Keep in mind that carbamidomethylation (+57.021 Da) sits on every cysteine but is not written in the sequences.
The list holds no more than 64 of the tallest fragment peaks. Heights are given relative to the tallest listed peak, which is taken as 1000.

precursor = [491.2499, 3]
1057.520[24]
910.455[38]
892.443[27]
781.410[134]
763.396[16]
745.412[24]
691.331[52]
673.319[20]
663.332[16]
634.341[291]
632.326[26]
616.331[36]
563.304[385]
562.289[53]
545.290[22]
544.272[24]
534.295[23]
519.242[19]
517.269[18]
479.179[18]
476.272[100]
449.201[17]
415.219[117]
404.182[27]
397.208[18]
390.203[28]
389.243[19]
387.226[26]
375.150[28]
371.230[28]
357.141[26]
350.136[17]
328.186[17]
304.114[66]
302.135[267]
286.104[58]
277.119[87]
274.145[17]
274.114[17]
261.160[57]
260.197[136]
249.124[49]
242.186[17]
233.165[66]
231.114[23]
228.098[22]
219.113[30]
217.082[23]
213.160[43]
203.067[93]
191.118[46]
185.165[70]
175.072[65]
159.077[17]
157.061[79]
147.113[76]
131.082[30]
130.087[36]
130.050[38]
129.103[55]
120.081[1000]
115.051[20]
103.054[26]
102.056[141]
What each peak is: [(102.056, "Imm-E"), (120.081, "Imm-F"), (129.103, "y1-H2O"), (130.087, "y1-NH3"), (131.082, "int(AS-CO)"), (147.113, "y1"), (159.077, "int(AS)"), (175.072, "a2"), (185.165, "int(VL-CO)"), (191.118, "int(FA-CO)"), (203.067, "b2"), (213.160, "int(VL)"), (217.082, "int(SE)"), (219.113, "int(FA)"), (233.165, "int(LF-CO)"), (242.186, "y2-H2O"), (249.124, "int(FE-CO)"), (260.197, "y2"), (261.160, "int(LF)"), (277.119, "int(FE)"), (286.104, "int(SSE-H2O)"), (302.135, "b3"), (304.114, "int(SSE)"), (328.186, "int(DVL)"), (371.230, "y3-H2O"), (375.150, "int(ASSE)"), (387.226, "a4"), (389.243, "y3"), (390.203, "int(LFE)"), (397.208, "b4-H2O"), (415.219, "b4"), (476.272, "y4"), (534.295, "a5"), (544.272, "b5-H2O"), (545.290, "y5-H2O"), (562.289, "b5"), (563.304, "y5"), (616.331, "y6-H2O"), (634.341, "y6"), (663.332, "a6"), (673.319, "b6-H2O"), (691.331, "b6"), (763.396, "y7-H2O"), (781.410, "y7"), (892.443, "y8-H2O"), (910.455, "y8"), (1057.520, "y9")]
Putative IDs: {"SDVLFEFASSELK": "very strong"}
Modifications: none | Elemental formula: C67H102N14O23 | Bonds covered: 11 of 12 | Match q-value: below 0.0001

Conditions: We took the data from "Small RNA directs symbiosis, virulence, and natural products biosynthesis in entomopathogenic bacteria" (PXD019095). The sample was taken from Photorhabdus laumondii. Protease: trypsin. The mass spectrometer used for acquisition was Q Exactive.